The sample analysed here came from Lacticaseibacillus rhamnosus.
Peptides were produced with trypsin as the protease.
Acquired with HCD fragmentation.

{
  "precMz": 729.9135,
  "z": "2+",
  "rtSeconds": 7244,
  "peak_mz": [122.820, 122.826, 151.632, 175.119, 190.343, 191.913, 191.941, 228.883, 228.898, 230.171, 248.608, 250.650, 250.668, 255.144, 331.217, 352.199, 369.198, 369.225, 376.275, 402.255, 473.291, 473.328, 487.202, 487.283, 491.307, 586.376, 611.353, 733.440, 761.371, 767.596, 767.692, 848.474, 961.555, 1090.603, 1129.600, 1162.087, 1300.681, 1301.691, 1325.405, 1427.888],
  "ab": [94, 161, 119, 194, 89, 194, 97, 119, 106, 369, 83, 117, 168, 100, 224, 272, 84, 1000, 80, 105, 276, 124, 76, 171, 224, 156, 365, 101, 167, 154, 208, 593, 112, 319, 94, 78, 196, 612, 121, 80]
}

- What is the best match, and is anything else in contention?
  [TMT6plex]-TAALFDIEPPR [99%]

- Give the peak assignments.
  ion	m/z
y_1	175.119
y_3	369.225
y_5	611.353
b_1	331.217
b_2	402.255
b_3	473.291
b_4	586.376
b_5	733.440
b_6	848.474
b_7	961.555
b_8	1090.603
y_2-NH3	255.144
y_3-NH3	352.199
tag ion	230.171

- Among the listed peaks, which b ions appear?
  b1, b2, b3, b4, b5, b6, b7 and b8.

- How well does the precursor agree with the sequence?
  Using the theoretical m/z of 729.9113, one obtains an error of +3.0 ppm.